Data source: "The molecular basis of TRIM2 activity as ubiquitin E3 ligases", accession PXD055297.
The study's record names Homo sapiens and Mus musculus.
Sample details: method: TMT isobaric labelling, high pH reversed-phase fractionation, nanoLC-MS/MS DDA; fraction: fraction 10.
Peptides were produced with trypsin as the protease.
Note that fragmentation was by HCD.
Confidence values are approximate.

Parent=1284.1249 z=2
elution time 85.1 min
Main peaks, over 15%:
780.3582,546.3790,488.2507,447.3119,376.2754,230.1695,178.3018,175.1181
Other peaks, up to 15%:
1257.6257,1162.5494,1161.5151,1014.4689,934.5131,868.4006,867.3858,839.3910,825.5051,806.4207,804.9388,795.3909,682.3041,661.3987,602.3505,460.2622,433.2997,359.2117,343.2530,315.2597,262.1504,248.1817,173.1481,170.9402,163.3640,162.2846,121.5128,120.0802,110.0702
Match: [+229.1629]-EEYESFFEGQSASWDVAK[+229.1629], probability 99%
Chemical formula: C111[13C]8H169N23[15N]2O38
Calculated monoisotopic mass: 2566.2269 Da
Precursor mass error: +3.2 ppm
Intensity explained: 63%
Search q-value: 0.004
Observed mass: 2566.235 Da
Order taken from the database: Y3-E4, E8-A12, S13-W14
Assigned peaks:
y1 +K[+229.1629]	376.2754
y2 +A	447.3119
y3 +V	546.3790
y4 +D	661.3987
y6 +SW	934.5131
b1 +[+229.1629]-E	359.2117
b2 +E	488.2507
b4 +YE	780.3582
b5 +S	867.3858
b6 +F	1014.4689
b7 +F	1161.5151
a2	460.2622
a5	839.3910
imm. F	120.0802
tag ion	230.1695